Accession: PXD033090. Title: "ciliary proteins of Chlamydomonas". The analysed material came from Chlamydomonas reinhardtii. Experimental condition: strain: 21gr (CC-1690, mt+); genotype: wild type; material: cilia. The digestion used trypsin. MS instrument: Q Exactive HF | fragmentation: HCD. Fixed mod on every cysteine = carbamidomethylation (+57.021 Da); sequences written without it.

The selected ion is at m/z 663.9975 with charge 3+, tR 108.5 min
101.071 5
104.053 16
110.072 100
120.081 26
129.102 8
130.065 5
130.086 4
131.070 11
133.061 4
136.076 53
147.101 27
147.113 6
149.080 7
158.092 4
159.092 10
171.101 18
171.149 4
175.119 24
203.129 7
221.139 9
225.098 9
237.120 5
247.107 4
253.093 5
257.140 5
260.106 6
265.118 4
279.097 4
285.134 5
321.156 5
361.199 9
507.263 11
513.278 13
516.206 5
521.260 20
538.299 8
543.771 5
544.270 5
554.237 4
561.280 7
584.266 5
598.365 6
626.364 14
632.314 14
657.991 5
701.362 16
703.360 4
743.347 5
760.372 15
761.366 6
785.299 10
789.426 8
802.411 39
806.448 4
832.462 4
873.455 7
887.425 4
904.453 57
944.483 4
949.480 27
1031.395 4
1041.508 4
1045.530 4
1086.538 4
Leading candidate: RLENIYDHFTYSLYR
Confidence in the match: 99%
Elemental formula: C92H132N24O26 | Monoisotopic mass: 1988.9745 Da | Error: -1.9 ppm | Bonds covered: 9 of 14 | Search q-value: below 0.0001 | Source protein: AAA+ ATPase domain-containing protein (CHLRE_16g685450v5, A0A2K3CUR8) | Stretches of unproven order: R1-N4, S12-Y14
Matched peaks: H immonium 110.072 | F immonium 120.081 | Y immonium 136.076 | y(1)-17 158.092 | y(1) 175.119 | DH-28 internal 225.098 | TY-18 internal 247.107 | DH internal 253.093 | b(4)(2+) 257.140 | TY internal 265.118 | YD internal 279.097 | HF internal 285.134 | y(2)-17 321.156 | b(4) 513.278 | b(8)(2+) 521.260 | y(4) 538.299 | y(8)(2+) 543.771 | y(8)(2+) isotope 544.270 | a(5) 598.365 | b(5) 626.364 | parent-18(3+) 657.991 | y(5) 701.362 | b(12)-18(2+) 761.366 | b(6) 789.426 | y(6) 802.411 | b(7)-17 887.425 | b(7) 904.453 | y(7) 949.480 | b(8) 1041.508 | y(8) 1086.538